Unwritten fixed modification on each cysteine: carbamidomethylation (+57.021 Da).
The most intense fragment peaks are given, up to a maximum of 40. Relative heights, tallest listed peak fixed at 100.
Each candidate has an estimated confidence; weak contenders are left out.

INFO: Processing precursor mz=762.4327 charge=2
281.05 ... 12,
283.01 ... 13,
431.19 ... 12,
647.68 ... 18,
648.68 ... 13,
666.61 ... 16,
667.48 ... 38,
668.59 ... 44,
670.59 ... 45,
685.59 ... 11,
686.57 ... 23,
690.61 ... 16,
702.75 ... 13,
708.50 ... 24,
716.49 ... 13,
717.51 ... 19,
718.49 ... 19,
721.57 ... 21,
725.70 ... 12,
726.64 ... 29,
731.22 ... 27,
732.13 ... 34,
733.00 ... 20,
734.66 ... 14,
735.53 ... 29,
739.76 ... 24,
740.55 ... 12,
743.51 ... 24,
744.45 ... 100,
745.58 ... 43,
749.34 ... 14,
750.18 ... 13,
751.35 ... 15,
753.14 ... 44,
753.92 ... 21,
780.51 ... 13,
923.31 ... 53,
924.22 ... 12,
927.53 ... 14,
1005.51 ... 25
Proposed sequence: AIVGGAKFIGNSYVK (confidence 90%)
Modifications: none | Calculated monoisotopic mass: 1522.8508 Da | Intensity explained: 31% | Backbone bonds with an ion: 4 of 14
Peak identities:
281.05 ... 12 unassigned,
283.01 ... 13 unassigned,
431.19 ... 12 unassigned,
647.68 ... 18 unassigned,
648.68 ... 13 unassigned,
666.61 ... 16 unassigned,
667.48 ... 38 y6,
668.59 ... 44 unassigned,
670.59 ... 45 y13++,
685.59 ... 11 unassigned,
686.57 ... 23 unassigned,
690.61 ... 16 unassigned,
702.75 ... 13 unassigned,
708.50 ... 24 unassigned,
716.49 ... 13 unassigned,
717.51 ... 19 unassigned,
718.49 ... 19 unassigned,
721.57 ... 21 unassigned,
725.70 ... 12 unassigned,
726.64 ... 29 unassigned,
731.22 ... 27 unassigned,
732.13 ... 34 unassigned,
733.00 ... 20 unassigned,
734.66 ... 14 unassigned,
735.53 ... 29 unassigned,
739.76 ... 24 unassigned,
740.55 ... 12 unassigned,
743.51 ... 24 unassigned,
744.45 ... 100 b8,
745.58 ... 43 b8 isotope,
749.34 ... 14 unassigned,
750.18 ... 13 unassigned,
751.35 ... 15 unassigned,
753.14 ... 44 parent-H2O++,
753.92 ... 21 unassigned,
780.51 ... 13 y7,
923.31 ... 53 unassigned,
924.22 ... 12 unassigned,
927.53 ... 14 y8,
1005.51 ... 25 unassigned

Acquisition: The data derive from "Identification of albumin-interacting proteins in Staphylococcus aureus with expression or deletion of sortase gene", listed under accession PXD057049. Sample species: Staphylococcus aureus. The digest was prepared with trypsin. For these measurements the instrument was LTQ Orbitrap Elite and fragmentation was done by CID. MS2 resolution: low (0.5 m/z tolerance).